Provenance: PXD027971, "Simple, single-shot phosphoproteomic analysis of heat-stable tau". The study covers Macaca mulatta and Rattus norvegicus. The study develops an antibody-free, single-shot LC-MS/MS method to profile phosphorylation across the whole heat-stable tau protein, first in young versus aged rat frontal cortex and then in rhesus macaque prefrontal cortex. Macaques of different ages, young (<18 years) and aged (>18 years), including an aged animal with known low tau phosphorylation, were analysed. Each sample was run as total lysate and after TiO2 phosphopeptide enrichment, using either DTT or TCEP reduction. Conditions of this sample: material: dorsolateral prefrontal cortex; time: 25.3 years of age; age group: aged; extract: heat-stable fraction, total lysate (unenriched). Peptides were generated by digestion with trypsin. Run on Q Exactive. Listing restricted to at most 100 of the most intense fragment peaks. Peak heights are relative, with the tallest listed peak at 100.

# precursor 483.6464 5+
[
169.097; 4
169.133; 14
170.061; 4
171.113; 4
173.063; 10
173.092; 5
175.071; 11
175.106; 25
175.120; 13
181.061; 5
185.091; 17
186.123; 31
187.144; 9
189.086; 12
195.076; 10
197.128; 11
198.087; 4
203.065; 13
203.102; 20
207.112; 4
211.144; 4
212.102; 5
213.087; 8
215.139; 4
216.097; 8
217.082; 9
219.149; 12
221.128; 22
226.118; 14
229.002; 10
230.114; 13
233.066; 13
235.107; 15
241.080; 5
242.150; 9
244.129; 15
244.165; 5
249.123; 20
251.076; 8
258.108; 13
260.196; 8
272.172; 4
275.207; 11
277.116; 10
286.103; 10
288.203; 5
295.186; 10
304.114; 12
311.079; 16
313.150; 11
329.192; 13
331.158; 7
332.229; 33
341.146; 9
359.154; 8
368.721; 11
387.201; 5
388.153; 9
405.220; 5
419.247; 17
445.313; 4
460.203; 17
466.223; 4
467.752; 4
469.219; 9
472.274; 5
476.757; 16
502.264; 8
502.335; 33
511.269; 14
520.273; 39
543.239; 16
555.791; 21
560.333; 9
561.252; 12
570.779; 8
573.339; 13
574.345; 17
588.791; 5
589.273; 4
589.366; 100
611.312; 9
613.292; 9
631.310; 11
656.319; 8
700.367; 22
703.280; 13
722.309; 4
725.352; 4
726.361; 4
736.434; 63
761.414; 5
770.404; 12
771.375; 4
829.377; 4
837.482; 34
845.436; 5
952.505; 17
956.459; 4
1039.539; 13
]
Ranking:
- TTQETIDKTASQASDTFSGIGKK 99%
Molecular formula: C101H168N28O40
Calculated mass: 2413.1973 Da
Precursor error: -0.7 ppm
Matched intensity: 68%
Bond coverage: 15 of 22
Measured neutral mass: 2413.196 Da
Order not shown by the fragments: I6-S11
What each peak is: 275.207: y2, 332.229: y3, 445.313: y4, 502.335: y5, 589.366: y6, 295.186: y6^2, 197.128: y6^3, 736.434: y7, 368.721: y7^2, 837.482: y8, 419.247: y8^2, 952.505: y9, 476.757: y9^2, 1039.539: y10, 520.273: y10^2, 555.791: y11^2, 203.102: b2, 331.158: b3, 460.203: b4, 561.252: b5, 588.791: b11^2, 467.752: y9-H2O^2, 511.269: y10-H2O^2, 611.312: y12-NH3^2, 185.091: b2-H2O, 313.150: b3-H2O, 543.239: b5-H2O, 656.319: b6-H2O, 175.106: a2, 171.113: internal GI, 173.092: internal TA, 175.071: internal SD-CO, 186.123: internal GK, 187.144: internal TI-CO, 189.086: internal DT-CO, 198.087: internal SQ-H2O, 203.065: internal SD, 207.112: internal FS-CO, 212.102: internal TQ-H2O, 215.139: internal TI, 216.097: internal SQ, 217.082: internal DT, 221.128: internal TF-CO, 230.114: internal TQ, 235.107: internal FS, 244.129: internal DK, 249.123: internal TF, 258.108: internal QE, 286.103: internal SDT-H2O, 304.114: internal SDT, 341.146: internal TQE-H2O, 359.154: internal TQE